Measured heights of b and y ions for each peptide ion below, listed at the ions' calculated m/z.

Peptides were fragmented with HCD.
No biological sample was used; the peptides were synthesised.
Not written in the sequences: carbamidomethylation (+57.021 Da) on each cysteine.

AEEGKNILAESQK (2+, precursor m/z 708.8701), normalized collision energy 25
(147.113, 21) = y1
(201.087, 42) = b2
(275.171, 10) = y2
(330.130, 13) = b3
(362.203, 50) = y3
(387.151, 7) = b4
(428.232, 1) = b8^2
(463.751, 2) = b9^2
(491.246, 27) = y4
(515.246, 17) = b5
(515.798, 5) = y9^2
(528.272, 5) = b10^2
(544.309, 41) = y10^2
(562.283, 46) = y5
(571.788, 2) = b11^2
(608.830, 100) = y11^2
(629.289, 12) = b6
(635.817, 2) = b12^2
(673.352, 16) = y12^2
(675.367, 48) = y6
(742.373, 26) = b7
(788.451, 17) = y7
(855.457, 24) = b8
(902.494, 48) = y8
(926.494, 12) = b9
(1030.589, 6) = y9
(1055.537, 17) = b10
(1087.611, 17) = y10
(1142.569, 5) = b11
(1216.653, 12) = y11
(1270.627, 8) = b12

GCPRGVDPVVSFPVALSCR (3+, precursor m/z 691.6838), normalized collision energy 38
(175.119, 49) = y1
(401.716, 12) = y7^2
(420.195, 6) = b8^2
(422.182, 11) = y3
(469.729, 7) = b9^2
(471.213, 9) = b4
(535.266, 14) = y4
(606.303, 37) = y5
(705.371, 17) = y6
(742.330, 54) = b7
(802.424, 100) = y7
(839.383, 10) = b8
(938.451, 15) = b9
(949.492, 8) = y8
(1036.524, 17) = y9
(1037.520, 14) = b10
(1135.593, 8) = y10

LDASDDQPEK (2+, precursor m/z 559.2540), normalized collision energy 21
(147.113, 8) = y1
(229.118, 100) = b2
(276.155, 1) = y2
(300.155, 27) = b3
(366.164, 1) = y6^2
(373.208, 31) = y3
(387.187, 8) = b4
(409.680, 1) = y7^2
(445.199, 18) = y8^2
(501.267, 9) = y4
(502.214, 4) = b5
(502.712, 4) = y9^2
(616.294, 11) = y5
(617.241, 5) = b6
(731.321, 24) = y6
(745.300, 9) = b7
(818.353, 42) = y7
(842.353, 1) = b8
(889.390, 87) = y8
(971.395, 3) = b9
(1004.417, 32) = y9

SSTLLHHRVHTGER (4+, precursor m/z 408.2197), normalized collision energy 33
(175.071, 12) = b2
(175.119, 35) = y1
(300.148, 3) = y5^2
(331.178, 6) = y8^3
(361.183, 14) = y3
(376.864, 51) = y9^3
(414.559, 22) = y10^3
(427.733, 15) = y7^2
(452.253, 19) = y11^3
(462.231, 12) = y4
(485.936, 18) = y12^3
(496.263, 100) = y8^2
(514.946, 14) = y13^3
(516.291, 2) = b9^2
(564.792, 90) = y9^2
(599.290, 10) = y5
(621.334, 70) = y10^2
(677.876, 26) = y11^2
(698.358, 11) = y6

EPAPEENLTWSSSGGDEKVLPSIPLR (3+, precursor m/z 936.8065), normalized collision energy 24
(175.119, 3) = y1
(227.103, 24) = b2
(298.140, 22) = b3
(341.716, 7) = y6^2
(385.256, 17) = y3
(395.193, 2) = b4
(398.258, 3) = y7^2
(511.840, 5) = y9^2
(576.361, 13) = y10^2
(585.372, 3) = y5
(633.874, 2) = y11^2
(653.278, 2) = b6
(662.385, 5) = y12^2
(682.425, 80) = y6
(690.896, 12) = y13^2
(734.412, 15) = y14^2
(767.321, 2) = b7
(777.928, 28) = y15^2
(795.509, 30) = y7
(821.444, 79) = y16^2
(880.405, 3) = b8
(894.577, 13) = y8
(914.484, 63) = y17^2
(965.007, 100) = y18^2
(981.452, 3) = b9
(1007.455, 4) = b19^2
(1021.549, 37) = y19^2
(1063.997, 4) = b20^2
(1078.571, 56) = y20^2
(1143.092, 40) = y21^2
(1151.715, 6) = y10
(1207.614, 13) = y22^2
(1254.564, 2) = b11
(1256.140, 57) = y23^2
(1291.658, 13) = y24^2
(1380.785, 2) = y13
(1467.817, 2) = y14
(1641.881, 2) = y16

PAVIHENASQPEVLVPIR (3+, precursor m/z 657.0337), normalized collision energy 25
(169.097, 5) = b2
(175.119, 2) = y1
(268.166, 4) = b3
(288.203, 1) = y2
(324.179, 1) = b6^2
(348.742, 1) = y6^2
(381.201, 4) = b7^2
(381.250, 1) = b4
(385.256, 24) = y3
(416.719, 12) = b8^2
(460.235, 10) = b9^2
(461.790, 100) = y8^2
(484.324, 20) = y4
(518.309, 3) = b5
(524.265, 35) = b10^2
(525.819, 2) = y9^2
(572.791, 2) = b11^2
(597.408, 32) = y5
(637.312, 22) = b12^2
(647.351, 3) = b6
(686.846, 12) = b13^2
(696.477, 24) = y6
(743.388, 5) = b14^2
(792.923, 2) = b15^2
(794.926, 1) = y14^2
(825.519, 7) = y7
(832.431, 8) = b8
(851.468, 1) = y15^2
(901.002, 1) = y16^2
(919.463, 9) = b9
(922.572, 59) = y8
(1047.522, 29) = b10
(1050.631, 1) = y9
(1137.663, 1) = y10
(1273.617, 2) = b12
(1372.686, 1) = b13

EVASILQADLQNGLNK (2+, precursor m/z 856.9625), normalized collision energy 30
(147.113, 31) = y1
(229.118, 39) = b2
(261.156, 21) = y2
(300.155, 24) = b3
(387.187, 40) = b4
(431.261, 11) = y4
(500.271, 16) = b5
(545.304, 37) = y5
(607.330, 9) = y11^2
(673.363, 23) = y6
(786.447, 35) = y7
(812.451, 11) = b8
(901.474, 48) = y8
(972.511, 84) = y9
(1100.569, 70) = y10
(1213.654, 100) = y11
(1326.738, 12) = y12
(1413.770, 14) = y13

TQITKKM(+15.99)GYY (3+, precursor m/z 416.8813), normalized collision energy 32
(182.081, 100) = y1
(230.114, 59) = b2
(286.674, 1) = b5^2
(343.198, 3) = b3
(345.145, 13) = y2
(403.199, 10) = y6^2
(452.750, 5) = b8^2
(453.723, 36) = y7^2
(510.265, 22) = y8^2
(534.281, 30) = b9^2
(574.294, 4) = y9^2
(677.296, 18) = y5
(805.391, 16) = y6
(906.439, 23) = y7